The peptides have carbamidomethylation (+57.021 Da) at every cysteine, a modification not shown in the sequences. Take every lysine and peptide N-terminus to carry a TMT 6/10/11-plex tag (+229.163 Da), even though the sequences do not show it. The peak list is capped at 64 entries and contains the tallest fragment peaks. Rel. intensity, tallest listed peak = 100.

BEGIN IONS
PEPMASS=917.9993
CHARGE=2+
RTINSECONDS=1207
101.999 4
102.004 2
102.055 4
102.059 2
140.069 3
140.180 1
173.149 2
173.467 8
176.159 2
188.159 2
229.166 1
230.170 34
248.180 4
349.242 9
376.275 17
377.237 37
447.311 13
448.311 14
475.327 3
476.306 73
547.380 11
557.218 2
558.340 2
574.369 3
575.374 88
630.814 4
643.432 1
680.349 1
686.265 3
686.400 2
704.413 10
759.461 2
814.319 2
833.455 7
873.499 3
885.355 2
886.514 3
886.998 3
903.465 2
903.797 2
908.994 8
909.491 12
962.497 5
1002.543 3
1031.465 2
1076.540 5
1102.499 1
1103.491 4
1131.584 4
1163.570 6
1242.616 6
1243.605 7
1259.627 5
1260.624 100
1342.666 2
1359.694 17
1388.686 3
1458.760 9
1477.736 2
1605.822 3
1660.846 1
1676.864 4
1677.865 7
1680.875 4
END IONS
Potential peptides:
- FVVPSNEEEQAK: very strong
PTMs: only the fixed ones; Chemical formula: C76[13C]8H133N17[15N]2O26; Calculated mass: 1833.9878 Da; Backbone bonds with an ion: 11 of 11; Organism: Chaetomium thermophilum; Residues the ladder does not order: none
Peak labels: 102.055 is E immonium | 230.170 is cleaved tag | 349.242 is a1 | 376.275 is y1 | 377.237 is b1 | 447.311 is y2 | 448.311 is a2 | 476.306 is b2 | 547.380 is a3 | 557.218 is int PSNEE | 558.340 is y3-17 | 575.374 is b3 | 630.814 is y9(2+) | 680.349 is y10(2+) | 686.265 is int PSNEEE | 686.400 is y4-18 | 704.413 is y4 | 759.461 is b5 | 833.455 is y5 | 873.499 is b6 | 908.994 is precursor-18(2+) | 909.491 is precursor-17(2+) | 962.497 is y6 | 1002.543 is b7 | 1076.540 is y7 | 1131.584 is b8 | 1163.570 is y8 | 1242.616 is b9-18 | 1243.605 is b9-17 | 1260.624 is b9 | 1342.666 is y10-17 | 1359.694 is y10 | 1388.686 is b10 | 1458.760 is y11

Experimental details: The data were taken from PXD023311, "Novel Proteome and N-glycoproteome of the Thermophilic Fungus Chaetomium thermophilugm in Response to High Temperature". The biological material was derived from Thermochaetoides thermophila. Recorded for this sample: strain: CGMCC 3.17990; material: mycelium; medium: CCM medium; time: 3 days growth; temperature: 30, 50 and 55 °C mixed in one TMT set; fraction: 9. The enzyme used for digestion was trypsin. Setup: Q Exactive Plus, HCD.